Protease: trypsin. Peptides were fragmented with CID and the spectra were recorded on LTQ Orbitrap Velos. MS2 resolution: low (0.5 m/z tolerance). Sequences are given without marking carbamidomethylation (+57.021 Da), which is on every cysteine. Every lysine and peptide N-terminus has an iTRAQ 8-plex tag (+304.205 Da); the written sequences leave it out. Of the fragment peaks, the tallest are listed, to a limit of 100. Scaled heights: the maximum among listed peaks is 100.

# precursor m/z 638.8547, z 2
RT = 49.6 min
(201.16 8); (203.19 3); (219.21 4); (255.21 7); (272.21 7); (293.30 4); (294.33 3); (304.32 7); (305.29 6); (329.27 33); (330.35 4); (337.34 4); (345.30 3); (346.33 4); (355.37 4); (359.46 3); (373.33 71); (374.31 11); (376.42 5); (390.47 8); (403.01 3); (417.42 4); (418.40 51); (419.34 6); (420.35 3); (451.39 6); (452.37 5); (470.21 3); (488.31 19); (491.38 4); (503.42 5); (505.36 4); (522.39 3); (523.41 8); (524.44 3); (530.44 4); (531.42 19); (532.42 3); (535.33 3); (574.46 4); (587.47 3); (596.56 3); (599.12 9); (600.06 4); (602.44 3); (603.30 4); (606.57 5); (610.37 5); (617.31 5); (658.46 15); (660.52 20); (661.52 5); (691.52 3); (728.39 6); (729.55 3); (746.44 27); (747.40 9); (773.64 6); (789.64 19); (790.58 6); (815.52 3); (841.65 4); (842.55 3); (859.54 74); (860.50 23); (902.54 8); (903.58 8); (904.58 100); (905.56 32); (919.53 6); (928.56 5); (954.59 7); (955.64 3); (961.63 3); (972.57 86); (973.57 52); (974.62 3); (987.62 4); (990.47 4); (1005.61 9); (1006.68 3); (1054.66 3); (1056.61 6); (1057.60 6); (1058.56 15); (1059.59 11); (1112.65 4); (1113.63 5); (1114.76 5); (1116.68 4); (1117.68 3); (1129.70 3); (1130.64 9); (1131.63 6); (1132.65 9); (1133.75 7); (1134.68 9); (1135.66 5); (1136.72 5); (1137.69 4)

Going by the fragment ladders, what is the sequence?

The uncharged mass of the precursor at m/z 638.8547 (2+) is 1275.695 Da.

The y ions, taken from the C-terminus, build up from water plus a proton (19.018):
y2 272.21: +253.19 = a gap that could be P + R
y3 373.33: +101.12 = T
y4 488.31: +114.98 = D
y5 617.31: +129.00 = E
y6 746.44: +129.13 = E
y7 859.54: +113.10 = L/I
Delta (MH+ - last y): 417.16 = L/I with the terminal +304.21

b series, read from the N-terminus, starting from a proton (1.007):
b1 418.40: +417.39 = L/I with the terminal +304.21
b2 531.42: +113.02 = L/I
b3 660.52: +129.10 = E
b4 789.64: +129.12 = E
b5 904.58: +114.94 = D
b6 1005.61: +101.03 = T
Final b -> MH+ less water: 253.08 = a gap that could be P + R

Partial sequence: LLEEDT[gap 253.19]. Read L as L or I.

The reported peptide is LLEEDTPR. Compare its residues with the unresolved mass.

PR accounts for the 253.19 gap (calc. 253.154).
Its calculated mass is 1275.698 Da, and the precursor gives 1275.695.

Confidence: confident
Peaks accounted for: {"272.21": "y2", "373.33": "y3", "488.31": "y4", "617.31": "y5", "746.44": "y6", "859.54": "y7", "418.40": "b1", "531.42": "b2", "660.52": "b3", "789.64": "b4", "904.58": "b5", "1005.61": "b6", "255.21": "y2-17", "728.39": "y6-18", "987.62": "b6-18", "390.47": "a1", "374.31": "y3 isotope", "419.34": "b1 isotope", "532.42": "b2 isotope", "661.52": "b3 isotope", "729.55": "y6-18 isotope", "747.40": "y6 isotope", "790.58": "b4 isotope", "860.50": "y7 isotope", "905.56": "b5 isotope", "1006.68": "b6 isotope"}